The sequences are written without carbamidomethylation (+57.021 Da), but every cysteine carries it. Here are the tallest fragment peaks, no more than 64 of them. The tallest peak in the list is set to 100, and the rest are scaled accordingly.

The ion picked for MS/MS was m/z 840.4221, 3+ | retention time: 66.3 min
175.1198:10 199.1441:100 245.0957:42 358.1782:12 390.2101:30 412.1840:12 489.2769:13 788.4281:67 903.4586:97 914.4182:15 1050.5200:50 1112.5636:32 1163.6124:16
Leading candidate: VVIGEGEKDNAPM[Oxidation]LFN[Deamidated]GEIVGTGR - probable, 90%
Mods: oxidation on M13 and deamidation on N16
Matched intensity: 95%
Backbone bonds with an ion: 9 of 23
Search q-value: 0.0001
Neutral mass: 2518.244 Da
Residues whose order the peaks leave open: I3-A11, P12-M13, G17-I19, G21-G23
Explained peaks: 175.1198 y1 | 199.1441 b2 | 245.0957 int(PM[Oxidation]) | 358.1782 int(PM[Oxidation]L) | 390.2101 y4 | 489.2769 y5 | 788.4281 y8 | 903.4586 y9 | 1050.5200 y10 | 1112.5636 b11 | 1163.6124 y11

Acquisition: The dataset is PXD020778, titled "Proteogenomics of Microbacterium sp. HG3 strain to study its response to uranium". The origin of the sample is Microbacterium sp. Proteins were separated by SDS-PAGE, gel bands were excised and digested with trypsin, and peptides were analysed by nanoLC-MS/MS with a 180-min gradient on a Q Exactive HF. The sample: strain: HG3. Protease used: trypsin. The experiment used Q Exactive HF as its mass spectrometer.